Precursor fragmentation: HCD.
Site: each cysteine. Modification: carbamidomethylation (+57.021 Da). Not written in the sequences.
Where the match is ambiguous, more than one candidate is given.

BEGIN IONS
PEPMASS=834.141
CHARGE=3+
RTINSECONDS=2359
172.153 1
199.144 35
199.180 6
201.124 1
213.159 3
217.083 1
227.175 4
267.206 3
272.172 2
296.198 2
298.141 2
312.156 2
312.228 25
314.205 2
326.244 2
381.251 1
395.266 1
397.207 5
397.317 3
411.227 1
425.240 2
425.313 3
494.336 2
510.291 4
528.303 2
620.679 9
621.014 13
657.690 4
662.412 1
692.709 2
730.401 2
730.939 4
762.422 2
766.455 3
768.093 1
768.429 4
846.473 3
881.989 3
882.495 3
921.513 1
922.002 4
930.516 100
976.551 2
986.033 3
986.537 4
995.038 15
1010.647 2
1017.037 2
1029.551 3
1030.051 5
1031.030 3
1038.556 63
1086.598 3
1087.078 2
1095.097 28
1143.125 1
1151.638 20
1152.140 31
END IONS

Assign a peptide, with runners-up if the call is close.
VVLLSEPACAHALEALATLLRPR 99%

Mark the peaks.
272.172  y2
1010.647  y9
662.412  y12^2
730.939  y13^2
766.455  y14^2
846.473  y15^2
881.989  y16^2
930.516  y17^2
995.038  y18^2
1038.556  y19^2
1095.097  y20^2
730.401  y20^3
1151.638  y21^2
768.093  y21^3
199.144  b2
312.228  b3
425.313  b4
921.513  y17-H2O^2
922.002  y17-NH3^2
986.033  y18-H2O^2
1029.551  y19-H2O^2
1143.125  y21-NH3^2
494.336  b5-H2O
397.317  a4
199.180  LL-CO internal
201.124  LS internal
213.159  VL internal
217.083  SE internal
227.175  LL internal
296.198  LLS-H2O internal
298.141  EPA internal
314.205  LLS internal
326.244  VLL internal
768.429  y21^3 M+1
882.495  y16^2 M+1
986.537  y18-H2O^2 M+1
1030.051  y19-H2O^2 M+1
1152.140  y21^2 M+1